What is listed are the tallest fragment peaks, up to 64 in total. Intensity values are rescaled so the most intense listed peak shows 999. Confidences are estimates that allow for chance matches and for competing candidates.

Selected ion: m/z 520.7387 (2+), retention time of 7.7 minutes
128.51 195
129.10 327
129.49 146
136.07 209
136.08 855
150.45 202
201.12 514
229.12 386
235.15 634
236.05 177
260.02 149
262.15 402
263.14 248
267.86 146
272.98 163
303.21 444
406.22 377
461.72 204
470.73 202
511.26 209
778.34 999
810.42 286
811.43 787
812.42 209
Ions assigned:
- y2 +SR, 262.15
- y7, 778.34
- b2 +VY, 263.14
- a2, 235.15
- imm Y, 136.08
ID: VYEQGSDSR
Assignment confidence: very likely
Monoisotopic mass: 1039.4571 Da
Precursor error: +5.6 ppm
Cleavages seen: 2 of 8
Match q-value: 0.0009
Precursor neutral mass: 1039.463 Da
Order taken from the database: V1-Y2, E3-D7, S8-R9

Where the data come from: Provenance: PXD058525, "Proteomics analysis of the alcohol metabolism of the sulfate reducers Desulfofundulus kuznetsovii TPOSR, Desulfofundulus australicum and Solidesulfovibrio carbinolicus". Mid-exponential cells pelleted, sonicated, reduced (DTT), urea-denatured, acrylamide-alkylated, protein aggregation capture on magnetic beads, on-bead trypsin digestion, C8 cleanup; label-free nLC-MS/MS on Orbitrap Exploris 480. The peptides come from proteins digested with trypsin. MS2 spectra: HCD, acquired on Orbitrap Exploris 480.